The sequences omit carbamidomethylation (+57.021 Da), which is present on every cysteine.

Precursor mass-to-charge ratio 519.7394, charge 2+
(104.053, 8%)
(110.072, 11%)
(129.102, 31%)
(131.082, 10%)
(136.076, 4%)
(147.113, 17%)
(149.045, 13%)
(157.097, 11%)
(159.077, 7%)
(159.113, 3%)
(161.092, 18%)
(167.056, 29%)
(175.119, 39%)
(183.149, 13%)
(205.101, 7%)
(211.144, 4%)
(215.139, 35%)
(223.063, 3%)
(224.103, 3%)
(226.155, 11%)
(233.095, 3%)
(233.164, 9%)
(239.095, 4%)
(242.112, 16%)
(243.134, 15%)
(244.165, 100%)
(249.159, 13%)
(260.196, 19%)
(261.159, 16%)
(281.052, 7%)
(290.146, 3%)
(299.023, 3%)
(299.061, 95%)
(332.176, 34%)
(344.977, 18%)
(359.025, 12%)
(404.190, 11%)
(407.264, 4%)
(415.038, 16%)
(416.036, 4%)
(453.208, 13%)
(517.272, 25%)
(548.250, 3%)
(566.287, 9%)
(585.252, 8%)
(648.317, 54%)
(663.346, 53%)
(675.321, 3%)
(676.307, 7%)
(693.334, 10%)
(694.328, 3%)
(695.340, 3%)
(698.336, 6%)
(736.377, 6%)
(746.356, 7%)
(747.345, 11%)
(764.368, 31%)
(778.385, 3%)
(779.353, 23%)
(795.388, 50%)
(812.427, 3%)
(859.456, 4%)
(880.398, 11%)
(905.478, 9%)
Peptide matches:
1) GTTMMLNDR (confident)
Error: +0.8 ppm; Order not shown by the fragments: G1-T2
Fragment matches:
(104.053, 8%) [immonium M]
(110.072, 11%) [none]
(129.102, 31%) [none]
(131.082, 10%) [a2]
(136.076, 4%) [none]
(147.113, 17%) [none]
(149.045, 13%) [none]
(157.097, 11%) [none]
(159.077, 7%) [b2]
(159.113, 3%) [none]
(161.092, 18%) [none]
(167.056, 29%) [none]
(175.119, 39%) [y1]
(183.149, 13%) [none]
(205.101, 7%) [none]
(211.144, 4%) [none]
(215.139, 35%) [none]
(223.063, 3%) [none]
(224.103, 3%) [none]
(226.155, 11%) [none]
(233.095, 3%) [none]
(233.164, 9%) [none]
(239.095, 4%) [none]
(242.112, 16%) [b3-H2O]
(243.134, 15%) [none]
(244.165, 100%) [none]
(249.159, 13%) [none]
(260.196, 19%) [none]
(261.159, 16%) [none]
(281.052, 7%) [none]
(290.146, 3%) [y2]
(299.023, 3%) [none]
(299.061, 95%) [none]
(332.176, 34%) [none]
(344.977, 18%) [none]
(359.025, 12%) [none]
(404.190, 11%) [y3]
(407.264, 4%) [none]
(415.038, 16%) [none]
(416.036, 4%) [none]
(453.208, 13%) [none]
(517.272, 25%) [y4]
(548.250, 3%) [none]
(566.287, 9%) [none]
(585.252, 8%) [none]
(648.317, 54%) [y5]
(663.346, 53%) [none]
(675.321, 3%) [none]
(676.307, 7%) [none]
(693.334, 10%) [none]
(694.328, 3%) [none]
(695.340, 3%) [none]
(698.336, 6%) [none]
(736.377, 6%) [none]
(746.356, 7%) [none]
(747.345, 11%) [none]
(764.368, 31%) [none]
(778.385, 3%) [none]
(779.353, 23%) [y6]
(795.388, 50%) [none]
(812.427, 3%) [none]
(859.456, 4%) [none]
(880.398, 11%) [y7]
(905.478, 9%) [none]

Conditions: Enzyme used for proteolysis: trypsin. MS used: Q Exactive.